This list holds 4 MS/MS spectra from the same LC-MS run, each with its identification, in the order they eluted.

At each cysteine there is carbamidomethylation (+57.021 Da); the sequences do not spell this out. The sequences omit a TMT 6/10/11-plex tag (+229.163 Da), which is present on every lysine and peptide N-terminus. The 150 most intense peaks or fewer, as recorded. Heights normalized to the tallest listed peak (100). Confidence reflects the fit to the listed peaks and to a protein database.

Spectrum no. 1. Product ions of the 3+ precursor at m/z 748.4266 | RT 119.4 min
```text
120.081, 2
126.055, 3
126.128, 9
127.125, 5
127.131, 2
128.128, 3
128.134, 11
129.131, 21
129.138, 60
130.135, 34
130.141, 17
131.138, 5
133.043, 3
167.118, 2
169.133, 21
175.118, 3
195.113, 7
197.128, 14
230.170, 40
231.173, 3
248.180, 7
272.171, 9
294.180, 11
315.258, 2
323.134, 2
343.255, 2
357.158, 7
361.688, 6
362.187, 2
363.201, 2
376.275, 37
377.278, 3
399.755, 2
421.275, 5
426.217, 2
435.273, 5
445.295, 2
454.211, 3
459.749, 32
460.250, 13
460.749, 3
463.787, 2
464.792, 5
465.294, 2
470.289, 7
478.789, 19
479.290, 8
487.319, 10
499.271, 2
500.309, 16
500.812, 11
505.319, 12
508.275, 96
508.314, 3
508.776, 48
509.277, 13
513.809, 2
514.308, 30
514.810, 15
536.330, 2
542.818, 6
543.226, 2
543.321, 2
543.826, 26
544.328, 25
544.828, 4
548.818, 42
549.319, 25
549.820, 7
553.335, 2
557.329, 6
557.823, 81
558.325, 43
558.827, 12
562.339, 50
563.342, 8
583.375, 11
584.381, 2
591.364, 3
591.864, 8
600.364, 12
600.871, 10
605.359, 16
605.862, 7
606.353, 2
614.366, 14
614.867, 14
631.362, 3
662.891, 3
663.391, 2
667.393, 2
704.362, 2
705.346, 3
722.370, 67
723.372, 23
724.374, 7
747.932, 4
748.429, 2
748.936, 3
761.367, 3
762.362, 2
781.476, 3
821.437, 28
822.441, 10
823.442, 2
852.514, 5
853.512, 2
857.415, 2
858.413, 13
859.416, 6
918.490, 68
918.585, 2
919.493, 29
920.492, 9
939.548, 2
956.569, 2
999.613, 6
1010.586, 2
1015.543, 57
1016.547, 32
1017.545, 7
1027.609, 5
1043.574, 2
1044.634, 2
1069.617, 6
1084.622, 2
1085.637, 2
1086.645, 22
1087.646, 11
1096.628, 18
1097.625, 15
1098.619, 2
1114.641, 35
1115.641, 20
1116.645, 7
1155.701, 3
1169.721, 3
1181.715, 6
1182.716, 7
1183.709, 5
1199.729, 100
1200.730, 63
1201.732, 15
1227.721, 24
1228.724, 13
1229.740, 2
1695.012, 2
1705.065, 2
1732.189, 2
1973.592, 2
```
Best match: TRLPTASASLPPVCGEK isolated at M+1
Match probability: 99%
Modifications: only the fixed ones
Calculated mass: 2241.2557 Da
Protein match: Mucin-5AC (MUC5AC, P98088)
Organism: Homo sapiens
Order not shown by the fragments: T1-R2, L3-T5
Peak annotations: reporter 126.128 | reporter 127.125 | reporter 127.131 | reporter 128.128 | reporter 128.134 | reporter 129.131 | reporter 129.138 | reporter 130.135 | reporter 130.141 | reporter 131.138 | imm. C(cam) 133.043 | int PP-CO 167.118 | int PV-CO 169.133 | int PP 195.113 | int PV 197.128 | tag ion 230.170 | tag ion 13C 231.173 | int PPV 294.180 | int PVC 357.158 | y(4)²⁺ 361.688 | y(4)²⁺ 13C 362.187 | y(1) 376.275 | y(1) 13C 377.278 | b(5)²⁺ 399.755 | b(6)²⁺ 435.273 | int PPVC 454.211 | y(6)²⁺ 459.749 | y(6)²⁺ 13C 460.250 | y(6)²⁺ 13C2 460.749 | b(2)-NH3 470.289 | b(7)²⁺ 478.789 | b(7)²⁺ 13C 479.290 | b(2) 487.319 | y(7)-H2O²⁺ 499.271 | y(2) 505.319 | y(7)²⁺ 508.275 | y(7)²⁺ 13C 508.776 | y(7)²⁺ 13C2 509.277 | b(8)²⁺ 514.308 | b(8)²⁺ 13C 514.810 | int PVCGE 543.226 | y(3)-H2O 544.328 | b(9)-H2O²⁺ 548.818 | b(9)-H2O²⁺ 13C 549.319 | b(9)-H2O²⁺ 13C2 549.820 | b(9)²⁺ 557.823 | b(9)²⁺ 13C 558.325 | b(9)²⁺ 13C2 558.827 | y(3) 562.339 | y(3) 13C 563.342 | b(3)-NH3 583.375 | b(3)-NH3 13C 584.381 | b(10)-H2O²⁺ 605.359 | b(10)-H2O²⁺ 13C 605.862 | b(10)²⁺ 614.366 | b(10)²⁺ 13C 614.867 | b(11)²⁺ 662.891 | b(11)²⁺ 13C 663.391 | y(4)-H2O 704.362 | y(4)-NH3 705.346 | y(4) 722.370 | y(4) 13C 723.372 | y(4) 13C2 724.374 | b(5)-NH3 781.476 | y(5) 821.437 | y(5) 13C 822.441 | y(5) 13C2 823.442 | b(6)-NH3 852.514 | b(6)-NH3 13C 853.512 | y(6) 918.490 | y(6) 13C 919.493 | y(6) 13C2 920.492 | b(7)-NH3 939.548 | b(7) 956.569 | a(8) 999.613 | b(8)-NH3 1010.586 | y(7) 1015.543 | y(7) 13C 1016.547 | y(7) 13C2 1017.545 | b(8) 1027.609 | a(9) 1086.645 | a(9) 13C 1087.646 | b(9)-H2O 1096.628 | b(9)-H2O 13C 1097.625 | b(9)-H2O 13C2 1098.619 | b(9) 1114.641 | b(9) 13C 1115.641 | b(9) 13C2 1116.645 | a(10) 1199.729 | a(10) 13C 1200.730 | a(10) 13C2 1201.732 | b(10) 1227.721 | b(10) 13C 1228.724

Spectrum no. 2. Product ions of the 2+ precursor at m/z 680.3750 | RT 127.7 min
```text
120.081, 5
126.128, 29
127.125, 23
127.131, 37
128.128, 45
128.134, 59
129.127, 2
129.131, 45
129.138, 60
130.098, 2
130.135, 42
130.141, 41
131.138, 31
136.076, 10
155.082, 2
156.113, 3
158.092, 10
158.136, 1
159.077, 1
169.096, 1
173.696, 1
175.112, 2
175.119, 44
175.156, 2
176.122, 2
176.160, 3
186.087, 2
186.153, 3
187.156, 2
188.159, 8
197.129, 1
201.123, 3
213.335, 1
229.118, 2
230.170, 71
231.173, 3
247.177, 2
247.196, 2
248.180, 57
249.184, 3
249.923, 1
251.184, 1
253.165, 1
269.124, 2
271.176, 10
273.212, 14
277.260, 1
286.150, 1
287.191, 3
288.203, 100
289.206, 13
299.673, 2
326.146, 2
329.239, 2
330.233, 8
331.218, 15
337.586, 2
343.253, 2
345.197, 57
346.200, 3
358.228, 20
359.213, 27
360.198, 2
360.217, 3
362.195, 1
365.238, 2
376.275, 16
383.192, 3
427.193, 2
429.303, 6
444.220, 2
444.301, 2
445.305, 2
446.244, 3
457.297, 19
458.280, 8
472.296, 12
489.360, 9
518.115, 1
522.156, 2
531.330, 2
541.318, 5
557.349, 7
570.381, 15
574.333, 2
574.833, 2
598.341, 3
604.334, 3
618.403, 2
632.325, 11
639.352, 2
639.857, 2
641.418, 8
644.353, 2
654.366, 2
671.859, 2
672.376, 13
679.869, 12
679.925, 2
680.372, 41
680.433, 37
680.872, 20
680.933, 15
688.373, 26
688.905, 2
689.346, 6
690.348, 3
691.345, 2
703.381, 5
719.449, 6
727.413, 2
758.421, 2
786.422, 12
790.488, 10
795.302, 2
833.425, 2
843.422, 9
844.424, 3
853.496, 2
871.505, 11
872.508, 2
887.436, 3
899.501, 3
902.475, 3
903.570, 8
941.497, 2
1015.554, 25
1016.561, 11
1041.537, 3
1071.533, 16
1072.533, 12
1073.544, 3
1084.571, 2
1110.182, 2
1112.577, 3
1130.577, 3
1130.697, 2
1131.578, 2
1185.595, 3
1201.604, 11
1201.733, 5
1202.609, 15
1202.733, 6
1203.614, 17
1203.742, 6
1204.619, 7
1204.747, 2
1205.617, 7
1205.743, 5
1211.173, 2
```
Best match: N(+0.98)LVDNITGQR
Match probability: 99%
Modifications: deamidation on N1
Calculated mass: 1358.7357 Da
Mass error: -0.2 ppm
Protein match: Plectin (PLEC, Q15149)
Organism: Homo sapiens
Order not shown by the fragments: G8-Q9
Peak annotations: reporter 126.128 | reporter 127.125 | reporter 127.131 | reporter 128.128 | reporter 128.134 | reporter 129.127 | reporter 129.131 | reporter 129.138 | reporter 130.135 | reporter 130.141 | reporter 131.138 | y(1)-NH3 158.092 | y(1) 175.119 | y(1) 13C 176.122 | tag ion 230.170 | tag ion 13C 231.173 | y(2)-NH3 286.150 | b(1) 345.197 | b(1) 13C 346.200 | y(3) 360.198 | y(4)-NH3 444.220 | b(2) 458.280 | b(3) 557.349 | y(5) 574.333 | b(4)-H2O 654.366 | parent-NH3²⁺ 671.859 | b(4) 672.376 | parent²⁺ 680.372 | parent²⁺ 13C 680.872 | y(6) 688.373 | a(5) 758.421 | b(5) 786.422 | a(6) 871.505 | a(6) 13C 872.508 | b(6) 899.501 | y(8) 902.475 | y(9) 1015.554 | y(9) 13C 1016.561

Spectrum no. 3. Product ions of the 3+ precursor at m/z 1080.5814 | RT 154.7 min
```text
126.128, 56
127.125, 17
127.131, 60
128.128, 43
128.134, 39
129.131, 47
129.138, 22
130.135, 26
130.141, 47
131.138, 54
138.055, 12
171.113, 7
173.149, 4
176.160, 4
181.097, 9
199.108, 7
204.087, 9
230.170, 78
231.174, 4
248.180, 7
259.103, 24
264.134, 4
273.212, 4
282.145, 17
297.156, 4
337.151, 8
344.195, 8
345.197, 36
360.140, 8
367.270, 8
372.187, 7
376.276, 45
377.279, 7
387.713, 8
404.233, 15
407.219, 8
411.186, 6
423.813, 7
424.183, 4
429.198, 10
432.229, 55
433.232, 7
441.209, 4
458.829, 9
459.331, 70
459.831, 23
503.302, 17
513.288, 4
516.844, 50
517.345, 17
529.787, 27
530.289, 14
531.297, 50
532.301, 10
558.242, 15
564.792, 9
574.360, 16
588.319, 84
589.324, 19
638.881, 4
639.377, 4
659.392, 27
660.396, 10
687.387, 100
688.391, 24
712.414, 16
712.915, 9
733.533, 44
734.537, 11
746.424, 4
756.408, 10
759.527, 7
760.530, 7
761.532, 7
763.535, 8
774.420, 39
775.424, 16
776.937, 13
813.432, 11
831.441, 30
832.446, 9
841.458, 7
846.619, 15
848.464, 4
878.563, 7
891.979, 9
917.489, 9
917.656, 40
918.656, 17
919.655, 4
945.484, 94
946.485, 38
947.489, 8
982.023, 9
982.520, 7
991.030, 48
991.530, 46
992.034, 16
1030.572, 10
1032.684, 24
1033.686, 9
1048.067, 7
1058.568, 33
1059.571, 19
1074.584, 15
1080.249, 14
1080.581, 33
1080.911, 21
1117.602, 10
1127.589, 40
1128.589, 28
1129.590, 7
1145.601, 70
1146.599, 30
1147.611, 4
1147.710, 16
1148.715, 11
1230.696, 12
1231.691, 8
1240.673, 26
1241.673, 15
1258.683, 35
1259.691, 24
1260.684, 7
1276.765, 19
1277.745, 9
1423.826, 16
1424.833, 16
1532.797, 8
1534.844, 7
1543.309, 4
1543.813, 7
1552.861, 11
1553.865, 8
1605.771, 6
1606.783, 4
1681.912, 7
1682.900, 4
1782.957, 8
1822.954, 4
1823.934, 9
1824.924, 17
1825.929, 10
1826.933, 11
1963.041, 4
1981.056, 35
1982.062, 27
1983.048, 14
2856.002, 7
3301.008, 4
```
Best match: DSVGVSGNLSLPTTEEFEDDAIKK isolated at M+1
Match probability: 99%
Modifications: only the fixed ones
Calculated mass: 3237.7225 Da
Protein match: Caspase-1 (CASP1, P29466)
Organism: Homo sapiens
Order not shown by the fragments: P12-T13
Peak annotations: reporter 126.128 | reporter 127.125 | reporter 127.131 | reporter 128.128 | reporter 128.134 | reporter 129.131 | reporter 129.138 | reporter 130.135 | reporter 130.141 | reporter 131.138 | int PT-CO 171.113 | int PT-H2O 181.097 | int PT 199.108 | tag ion 230.170 | tag ion 13C 231.174 | int SGN 259.103 | b(1) 345.197 | int TEE 360.140 | y(2)²⁺ 367.270 | int SGNL 372.187 | y(1) 376.276 | y(1) 13C 377.279 | a(2) 404.233 | y(3)²⁺ 423.813 | int PTTE 429.198 | b(2) 432.229 | b(2) 13C 433.232 | y(4)²⁺ 459.331 | y(4)²⁺ 13C 459.831 | a(3) 503.302 | b(3)-H2O 513.288 | y(5)²⁺ 516.844 | y(5)²⁺ 13C 517.345 | b(3) 531.297 | b(3) 13C 532.301 | int PTTEE 558.242 | y(6)²⁺ 574.360 | b(4) 588.319 | b(4) 13C 589.324 | y(7)²⁺ 638.881 | y(7)²⁺ 13C 639.377 | a(5) 659.392 | a(5) 13C 660.396 | b(5) 687.387 | b(5) 13C 688.391 | y(8)²⁺ 712.414 | y(8)²⁺ 13C 712.915 | y(2) 733.533 | y(2) 13C 734.537 | a(6) 746.424 | b(6)-H2O 756.408 | b(6) 774.420 | b(6) 13C 775.424 | y(9)²⁺ 776.937 | b(7)-H2O 813.432 | b(7) 831.441 | b(7) 13C 832.446 | y(10)²⁺ 841.458 | y(3) 846.619 | y(11)²⁺ 891.979 | a(8) 917.489 | y(4) 917.656 | y(4) 13C 918.656 | y(4) 13C2 919.655 | b(8) 945.484 | b(8) 13C 946.485 | b(8) 13C2 947.489 | y(13)-H2O²⁺ 982.023 | y(13)-H2O²⁺ 13C 982.520 | y(13)²⁺ 991.030 | y(13)²⁺ 13C 991.530 | y(13)²⁺ 13C2 992.034 | a(9) 1030.572 | y(5) 1032.684 | y(5) 13C 1033.686 | b(9) 1058.568 | b(9) 13C 1059.571 | parent³⁺ 1080.249 | parent³⁺ 13C 1080.581 | parent³⁺ 13C2 1080.911 | a(10) 1117.602 | b(10)-H2O 1127.589 | b(10)-H2O 13C 1128.589 | b(10)-H2O 13C2 1129.590 | b(10) 1145.601 | b(10) 13C 1146.599 | b(10) 13C2 1147.611 | y(6) 1147.710 | y(6) 13C 1148.715 | a(11) 1230.696 | a(11) 13C 1231.691 | b(11)-H2O 1240.673 | b(11)-H2O 13C 1241.673 | b(11) 1258.683 | b(11) 13C 1259.691 | b(11) 13C2 1260.684 | y(8) 1423.826 | y(8) 13C 1424.833 | y(9)-H2O 1534.844 | y(9) 1552.861 | y(9) 13C 1553.865 | y(10) 1681.912 | y(11) 1782.957 | y(13)-H2O 1963.041 | y(13) 1981.056 | y(13) 13C 1982.062

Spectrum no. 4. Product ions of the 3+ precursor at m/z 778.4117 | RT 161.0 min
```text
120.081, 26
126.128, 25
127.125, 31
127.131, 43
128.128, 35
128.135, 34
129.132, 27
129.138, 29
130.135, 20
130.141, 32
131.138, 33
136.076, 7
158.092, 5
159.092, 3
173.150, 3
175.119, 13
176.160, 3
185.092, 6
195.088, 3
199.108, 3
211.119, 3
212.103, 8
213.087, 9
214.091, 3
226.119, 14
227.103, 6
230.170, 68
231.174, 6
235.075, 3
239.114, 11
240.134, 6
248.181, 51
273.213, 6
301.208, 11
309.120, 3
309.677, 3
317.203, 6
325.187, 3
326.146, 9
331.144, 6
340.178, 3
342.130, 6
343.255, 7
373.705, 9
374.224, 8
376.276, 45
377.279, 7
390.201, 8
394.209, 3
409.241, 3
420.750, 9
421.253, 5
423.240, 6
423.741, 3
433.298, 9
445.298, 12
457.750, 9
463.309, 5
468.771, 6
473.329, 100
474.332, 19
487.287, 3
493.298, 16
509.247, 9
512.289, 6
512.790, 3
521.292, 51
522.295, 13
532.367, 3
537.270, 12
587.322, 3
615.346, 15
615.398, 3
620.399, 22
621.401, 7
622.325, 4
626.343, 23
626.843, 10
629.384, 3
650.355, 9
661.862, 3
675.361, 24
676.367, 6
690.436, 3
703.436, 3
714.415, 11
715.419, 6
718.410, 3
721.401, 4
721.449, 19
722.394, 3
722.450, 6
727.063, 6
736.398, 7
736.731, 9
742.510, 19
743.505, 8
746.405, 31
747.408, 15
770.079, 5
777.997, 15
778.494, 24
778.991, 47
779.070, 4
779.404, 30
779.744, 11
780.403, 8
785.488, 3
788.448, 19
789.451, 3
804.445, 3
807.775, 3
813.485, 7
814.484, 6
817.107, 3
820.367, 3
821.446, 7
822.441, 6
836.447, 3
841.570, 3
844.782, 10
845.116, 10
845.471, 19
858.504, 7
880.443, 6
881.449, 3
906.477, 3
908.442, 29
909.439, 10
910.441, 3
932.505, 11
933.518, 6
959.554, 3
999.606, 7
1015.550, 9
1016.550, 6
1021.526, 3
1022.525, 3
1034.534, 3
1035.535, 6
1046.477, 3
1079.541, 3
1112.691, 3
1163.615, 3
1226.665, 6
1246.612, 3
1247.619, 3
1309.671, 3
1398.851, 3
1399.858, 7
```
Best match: SGFPQVSM(+15.99)FFTHTFPK isolated at M+1
Match probability: 99%
Modifications: oxidation on M8
Calculated mass: 2331.2128 Da
Protein match: Histidine-rich glycoprotein (HRG, P04196)
Organism: Homo sapiens
Order not shown by the fragments: P4-Q5
Peak annotations: imm. F 120.081 | reporter 126.128 | reporter 127.125 | reporter 127.131 | reporter 128.128 | reporter 128.135 | reporter 129.132 | reporter 129.138 | reporter 130.135 | reporter 130.141 | reporter 131.138 | tag ion 230.170 | tag ion 13C 231.174 | b(1) 317.203 | int PQV 325.187 | b(2) 374.224 | y(1) 376.276 | y(1) 13C 377.279 | y(5)-H2O²⁺ 420.750 | y(5)-H2O²⁺ 13C 421.253 | y(2) 473.329 | y(2) 13C 474.332 | a(3) 493.298 | b(3) 521.292 | b(3) 13C 522.295 | y(3) 620.399 | y(3) 13C 621.401 | y(4)-H2O 703.436 | a(5) 718.410 | y(4) 721.449 | y(4) 13C 722.450 | b(5) 746.405 | b(5) 13C 747.408 | b(6) 845.471 | y(5) 858.504 | y(13)²⁺ 906.477 | b(7) 932.505 | y(6) 959.554 | b(8) 1079.541 | b(10)-CH4SO 1309.671

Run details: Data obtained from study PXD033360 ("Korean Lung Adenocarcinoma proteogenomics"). organism=Homo sapiens. Peptides were generated by digestion with trypsin. The spectra come from Q Exactive, and fragmentation was by HCD.